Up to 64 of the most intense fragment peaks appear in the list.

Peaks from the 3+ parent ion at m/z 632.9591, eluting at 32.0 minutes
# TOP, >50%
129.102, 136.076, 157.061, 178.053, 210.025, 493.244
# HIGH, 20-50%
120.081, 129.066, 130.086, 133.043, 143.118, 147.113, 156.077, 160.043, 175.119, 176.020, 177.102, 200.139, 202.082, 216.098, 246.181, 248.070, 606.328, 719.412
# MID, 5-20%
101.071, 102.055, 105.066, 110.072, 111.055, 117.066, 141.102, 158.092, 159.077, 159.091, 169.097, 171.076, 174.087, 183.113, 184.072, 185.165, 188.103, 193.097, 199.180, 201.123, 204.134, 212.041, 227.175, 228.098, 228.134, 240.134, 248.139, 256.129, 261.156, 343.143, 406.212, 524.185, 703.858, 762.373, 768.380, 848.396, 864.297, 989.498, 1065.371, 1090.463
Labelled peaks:
- 102.055: immonium E
- 129.102: y1-H2O+
- 130.086: y1-NH3+
- 133.043: immonium C(cam)
- 147.113: y1+
- 174.087: a2+
- 184.072: b2-H2O+
- 202.082: b2+
- 246.181: y2+
- 406.212: y3+
- 493.244: y4+
- 524.185: b8-H2O++
- 606.328: y5+
- 703.858: y11++
- 719.412: y6+
- 768.380: y12++
- 848.396: y13++
- 1065.371: b8+
Potential peptides:
1. [Carbamidomethyl]-GSC[Carbamidomethyl]EC[Carbamidomethyl]REELLISC[Carbamidomethyl]VK [0.70]
Measured neutral mass: 1895.855 Da

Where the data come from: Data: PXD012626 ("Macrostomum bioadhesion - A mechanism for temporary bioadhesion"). Source species: Macrostomum lignano. Conditions of this sample: strain: DV1; material: adhesive footprints. The sample was digested using trypsin. Tandem mass spectra were obtained on Q Exactive by means of HCD fragmentation.